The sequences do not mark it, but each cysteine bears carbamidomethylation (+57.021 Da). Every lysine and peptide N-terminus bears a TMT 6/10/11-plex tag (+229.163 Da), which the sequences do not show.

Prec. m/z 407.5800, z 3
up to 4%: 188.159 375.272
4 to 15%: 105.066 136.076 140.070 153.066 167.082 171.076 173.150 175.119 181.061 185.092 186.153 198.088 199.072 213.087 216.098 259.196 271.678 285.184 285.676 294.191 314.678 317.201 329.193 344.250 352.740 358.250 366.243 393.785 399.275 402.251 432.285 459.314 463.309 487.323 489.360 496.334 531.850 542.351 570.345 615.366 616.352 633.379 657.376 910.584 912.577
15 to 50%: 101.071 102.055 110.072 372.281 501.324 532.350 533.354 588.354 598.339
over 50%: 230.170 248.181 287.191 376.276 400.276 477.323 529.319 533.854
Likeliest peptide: GLESQTK
Confidence: 0.99
PTMs: only the fixed ones; Chemical formula: C47[13C]8H95N11[15N]2O17; Calculated monoisotopic mass: 1219.7178 Da; Error: +0.3 ppm; Intensity explained: 58%; Cleavages seen: 6 of 6; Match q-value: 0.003; Neutral mass: 1219.718 Da; Residues the ladder does not order: none
Fragment annotation: 400.276 = b2, 376.276 = y1, 230.170 = cleaved tag, 529.319 = b3, 477.323 = y2, 287.191 = b1, 102.055 = imm. E, 372.281 = a2, 588.354 = y3-NH3, 501.324 = a3, 101.071 = imm. Q, 598.339 = b4-H2O, 616.352 = b4, 459.314 = y2-H2O, 294.191 = y3-H2O++, 198.088 = int(SQ-H2O), 259.196 = a1, 216.098 = int(SQ)

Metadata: Sample species: Canis lupus familiaris. Experimental condition: material: cerebrospinal fluid; multiplexed groups: intervertebral disc herniation and healthy control, with pooled internal standard. Proteins were proteolysed with trypsin. Source instrument: Q Exactive Plus.